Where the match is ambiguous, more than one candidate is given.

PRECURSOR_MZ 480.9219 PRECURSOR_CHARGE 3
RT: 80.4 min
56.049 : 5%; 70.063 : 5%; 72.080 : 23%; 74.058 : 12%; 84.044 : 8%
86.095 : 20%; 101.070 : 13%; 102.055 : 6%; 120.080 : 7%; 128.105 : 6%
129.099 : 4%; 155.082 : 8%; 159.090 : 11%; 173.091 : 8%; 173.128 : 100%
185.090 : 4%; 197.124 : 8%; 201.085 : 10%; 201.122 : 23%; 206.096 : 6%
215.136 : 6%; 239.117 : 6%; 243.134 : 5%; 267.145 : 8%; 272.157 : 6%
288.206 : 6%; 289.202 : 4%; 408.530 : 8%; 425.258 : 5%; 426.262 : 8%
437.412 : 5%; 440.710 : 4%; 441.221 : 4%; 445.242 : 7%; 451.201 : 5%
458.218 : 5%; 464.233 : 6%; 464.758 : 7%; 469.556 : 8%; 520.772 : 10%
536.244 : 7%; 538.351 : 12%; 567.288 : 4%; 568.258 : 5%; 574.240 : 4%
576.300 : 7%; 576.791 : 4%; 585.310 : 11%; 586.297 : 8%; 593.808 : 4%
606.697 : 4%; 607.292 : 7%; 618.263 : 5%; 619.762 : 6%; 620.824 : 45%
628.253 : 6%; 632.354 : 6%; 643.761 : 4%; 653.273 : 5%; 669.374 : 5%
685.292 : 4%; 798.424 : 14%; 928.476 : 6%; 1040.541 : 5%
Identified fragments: 173.128 a2, 620.824 y10++, 72.080 imm(V), 201.122 b2, 86.095 imm(L/I), 798.424 y6, 74.058 a1, 538.351 y4, 585.310 y9++, 520.772 y8++, 201.085 int. AE, 173.091 int. AE-CO, 84.044 imm(E-H2O), 576.300 y9-H2O++, 464.233 y7++, 102.055 imm(E), 272.157 b3, 215.136 int. EL-CO, 288.206 y2, 669.374 y5, 1040.541 y8, 243.134 int. EL, 425.258 y3, 576.791 y9-NH3++
Shortlist:
#1 TVAELEEMIHLR (confidence 99%)
Formula: C62H105N17O20S
Calculated mass: 1439.7442 Da
Precursor mass error: -0.3 ppm
Bonds covered: 9 of 11
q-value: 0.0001
Precursor neutral mass: 1439.744 Da
Order taken from the database: T1-V2, L11-R12

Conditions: organism=Haloferax mediterranei ATCC 33500. Sample conditions: strain: R-4 (ATCC 33500); material: membrane fraction (detergent micelles); genotype: wild type; treatment: anaerobic with 50 mM nitrate (denitrifying); time: 6 days anaerobic incubation; medium: 20% salt water with 0.5% yeast extract; extract: Triton X-100 solubilised membrane proteins; method: reversed-phase peptide LC, positive ESI QTOF, Auto MS/MS. Proteolytic enzyme: trypsin. Fragmented by CID.